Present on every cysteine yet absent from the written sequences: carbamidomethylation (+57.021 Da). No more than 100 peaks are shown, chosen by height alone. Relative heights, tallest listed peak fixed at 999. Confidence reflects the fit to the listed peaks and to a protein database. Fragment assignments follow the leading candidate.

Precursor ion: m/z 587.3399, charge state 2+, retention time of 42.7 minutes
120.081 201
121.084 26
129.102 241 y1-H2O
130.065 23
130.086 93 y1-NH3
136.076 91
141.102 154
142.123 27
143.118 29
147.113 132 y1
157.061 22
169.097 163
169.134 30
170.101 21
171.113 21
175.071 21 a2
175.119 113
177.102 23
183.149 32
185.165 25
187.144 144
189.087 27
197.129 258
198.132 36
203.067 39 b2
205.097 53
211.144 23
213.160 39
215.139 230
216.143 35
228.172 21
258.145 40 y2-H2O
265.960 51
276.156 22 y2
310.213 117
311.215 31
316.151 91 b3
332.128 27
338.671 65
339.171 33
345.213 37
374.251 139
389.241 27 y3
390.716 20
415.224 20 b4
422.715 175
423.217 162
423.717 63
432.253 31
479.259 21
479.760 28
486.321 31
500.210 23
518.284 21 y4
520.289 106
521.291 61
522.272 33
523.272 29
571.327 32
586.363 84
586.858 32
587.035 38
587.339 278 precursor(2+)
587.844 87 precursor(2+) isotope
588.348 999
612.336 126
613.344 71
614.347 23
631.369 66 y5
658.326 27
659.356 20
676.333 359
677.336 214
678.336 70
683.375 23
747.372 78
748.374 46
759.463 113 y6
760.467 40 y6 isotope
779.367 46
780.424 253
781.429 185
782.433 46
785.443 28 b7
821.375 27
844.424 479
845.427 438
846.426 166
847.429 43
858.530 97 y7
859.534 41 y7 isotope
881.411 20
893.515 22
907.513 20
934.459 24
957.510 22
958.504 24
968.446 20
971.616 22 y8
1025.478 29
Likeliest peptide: SDIVKLELEK
How sure: very high
Competing matches: none in contention
Mods: none
Matched intensity: 17%
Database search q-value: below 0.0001
Organism: Dicentrarchus labrax
Likely also present: LTIPAPM(+15.99)SPTK, 2+, precursor 586.32. Ions: 215.139 = b2 | 345.213 = y3 | 676.333 = y6 | 747.372 = y7 | 844.424 = y8 | 957.510 = y9

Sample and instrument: The origin of the sample is Dicentrarchus labrax. Experimental condition: material: blood serum. Protease: trypsin. Instrument of acquisition: Orbitrap Exploris 480.